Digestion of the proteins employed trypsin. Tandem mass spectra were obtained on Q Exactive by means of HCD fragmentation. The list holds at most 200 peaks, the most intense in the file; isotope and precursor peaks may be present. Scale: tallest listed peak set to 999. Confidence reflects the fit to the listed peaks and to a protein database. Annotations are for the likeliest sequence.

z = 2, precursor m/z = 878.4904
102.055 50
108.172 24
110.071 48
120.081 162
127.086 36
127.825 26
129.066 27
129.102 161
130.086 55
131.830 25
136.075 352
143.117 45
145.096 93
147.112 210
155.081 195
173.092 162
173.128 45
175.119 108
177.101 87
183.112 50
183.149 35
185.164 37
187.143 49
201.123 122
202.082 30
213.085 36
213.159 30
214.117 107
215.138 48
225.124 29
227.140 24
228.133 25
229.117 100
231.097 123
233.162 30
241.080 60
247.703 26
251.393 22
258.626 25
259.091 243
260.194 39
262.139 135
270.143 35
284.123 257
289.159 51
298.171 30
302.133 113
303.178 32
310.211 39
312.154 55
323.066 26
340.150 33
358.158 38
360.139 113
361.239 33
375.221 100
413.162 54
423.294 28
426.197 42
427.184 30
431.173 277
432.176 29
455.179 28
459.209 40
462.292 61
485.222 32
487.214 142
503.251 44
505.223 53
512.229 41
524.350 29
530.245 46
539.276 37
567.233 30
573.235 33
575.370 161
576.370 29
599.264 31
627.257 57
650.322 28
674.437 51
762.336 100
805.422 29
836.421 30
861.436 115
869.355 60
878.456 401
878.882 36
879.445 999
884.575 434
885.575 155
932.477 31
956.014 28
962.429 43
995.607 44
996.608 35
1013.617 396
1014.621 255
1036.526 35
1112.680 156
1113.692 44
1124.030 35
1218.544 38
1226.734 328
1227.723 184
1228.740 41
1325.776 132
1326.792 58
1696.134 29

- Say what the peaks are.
  102.055 is immonium E; 129.102 is y1-H2O; 130.086 is y1-NH3; 145.096 is a2; 147.112 is y1; 155.081 is b2-H2O; 173.092 is b2; 185.164 is internal IV-CO; 187.143 is internal LT-CO; 201.123 is internal EV-CO; 213.085 is internal TE-H2O; 213.159 is internal IV; 214.117 is internal VN; 215.138 is internal LT; 229.117 is internal EV; 231.097 is internal TE; 241.080 is internal EE-H2O; 259.091 is internal EE; 260.194 is y2; 284.123 is b3-H2O; 302.133 is b3; 310.211 is internal PIV; 340.150 is internal EEV-H2O; 358.158 is internal EEV; 360.139 is internal TEE; 361.239 is y3; 413.162 is b4-H2O; 423.294 is internal PIVL; 431.173 is b4; 432.176 is b4 iso1; 462.292 is y4; 512.229 is b5-H2O; 530.245 is b5; 575.370 is y5; 576.370 is y5 iso1; 627.257 is b6-NH3; 674.437 is y6; 884.575 is y8; 885.575 is y8 iso1; 995.607 is y9-H2O; 996.608 is y9-H2O iso1; 1013.617 is y9; 1014.621 is y9 iso1; 1112.680 is y10; 1113.692 is y10 iso1; 1226.734 is y11; 1325.776 is y12

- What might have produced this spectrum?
  1. ATEEVNVEPIVLTTIK (99%)

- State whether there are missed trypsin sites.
  None.

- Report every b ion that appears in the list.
  b2, b3, b4 and b5.

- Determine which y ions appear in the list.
  y1, y2, y3, y4, y5, y6, y8, y9, y10, y11 and y12.